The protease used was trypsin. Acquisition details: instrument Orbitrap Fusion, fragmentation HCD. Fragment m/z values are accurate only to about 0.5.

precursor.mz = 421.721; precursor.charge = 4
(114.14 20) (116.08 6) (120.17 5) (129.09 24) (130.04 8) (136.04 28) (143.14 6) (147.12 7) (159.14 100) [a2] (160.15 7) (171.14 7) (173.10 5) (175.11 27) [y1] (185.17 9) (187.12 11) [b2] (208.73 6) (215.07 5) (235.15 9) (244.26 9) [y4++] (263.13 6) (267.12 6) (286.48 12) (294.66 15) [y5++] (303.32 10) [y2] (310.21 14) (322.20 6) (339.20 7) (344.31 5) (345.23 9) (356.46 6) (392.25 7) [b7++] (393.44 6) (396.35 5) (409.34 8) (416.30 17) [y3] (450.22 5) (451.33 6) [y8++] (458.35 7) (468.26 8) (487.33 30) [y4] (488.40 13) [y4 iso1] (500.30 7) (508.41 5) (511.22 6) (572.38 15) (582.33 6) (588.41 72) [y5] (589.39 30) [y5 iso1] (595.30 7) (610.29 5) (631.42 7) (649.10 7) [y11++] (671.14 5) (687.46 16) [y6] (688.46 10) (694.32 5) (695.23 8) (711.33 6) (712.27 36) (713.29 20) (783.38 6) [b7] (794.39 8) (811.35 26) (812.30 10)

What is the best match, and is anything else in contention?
{"SVSNHEEDVVTALKR": "high, 99%"}

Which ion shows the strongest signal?
For m/z 159.14, the assignment is a2: the first 2 residues (SV), charge 1+, minus CO.